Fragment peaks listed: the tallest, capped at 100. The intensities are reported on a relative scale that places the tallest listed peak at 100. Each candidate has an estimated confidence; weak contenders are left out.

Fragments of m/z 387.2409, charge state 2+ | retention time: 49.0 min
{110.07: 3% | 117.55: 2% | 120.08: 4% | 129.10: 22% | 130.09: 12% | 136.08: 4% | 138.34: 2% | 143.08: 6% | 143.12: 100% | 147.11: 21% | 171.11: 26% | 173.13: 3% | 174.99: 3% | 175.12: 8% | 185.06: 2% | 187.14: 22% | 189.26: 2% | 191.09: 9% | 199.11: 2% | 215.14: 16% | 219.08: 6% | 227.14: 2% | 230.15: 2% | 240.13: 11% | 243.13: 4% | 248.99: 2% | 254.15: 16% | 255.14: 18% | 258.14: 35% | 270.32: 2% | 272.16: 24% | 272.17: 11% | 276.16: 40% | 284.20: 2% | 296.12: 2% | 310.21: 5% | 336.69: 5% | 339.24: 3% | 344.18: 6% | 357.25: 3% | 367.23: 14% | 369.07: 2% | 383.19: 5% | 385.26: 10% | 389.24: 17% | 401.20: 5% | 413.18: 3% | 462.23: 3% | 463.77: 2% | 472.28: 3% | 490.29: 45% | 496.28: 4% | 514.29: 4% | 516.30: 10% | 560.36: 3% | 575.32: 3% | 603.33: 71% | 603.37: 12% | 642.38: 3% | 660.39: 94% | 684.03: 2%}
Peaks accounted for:
147.11 → y1 +K
276.16 → y2 +E
389.24 → y3 +I
490.29 → y4 +T
603.37 → y5 +I
660.39 → y6 +G
171.11 → b2 +LG
284.20 → b3 +I
129.10 → y1-H2O
130.09 → y1-NH3
258.14 → y2-H2O
472.28 → y4-H2O
642.38 → y6-H2O
367.23 → b4-H2O
143.12 → a2
187.14 → internal IT-CO
215.14 → internal IT
243.13 → internal IE
254.15 → internal GIT-H2O
272.16 → internal GIT
344.18 → internal TIE
Suggested sequence: LGITIEK
Confidence: almost certain, 99%
Modifications: none
Molecular formula: C35H64N8O11
Monoisotopic mass: 772.4695 Da
Mass error: -2.9 ppm
Bonds covered: 6 of 6
Measured neutral mass: 772.467 Da
Residues whose order the peaks leave open: none

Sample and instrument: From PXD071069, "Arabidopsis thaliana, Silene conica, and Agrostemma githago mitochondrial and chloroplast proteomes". Conditions of this sample: organism: Arabidopsis thaliana; strain: Col-0; material: purified chloroplasts from rosette leaves; time: about 9 weeks after sowing; medium: potting mix, short day (10 h light); extract: PreOmics iST lysis, S-trap tryptic digest. For digestion, trypsin was used. MS instrument: Q Exactive HF | fragmentation: HCD.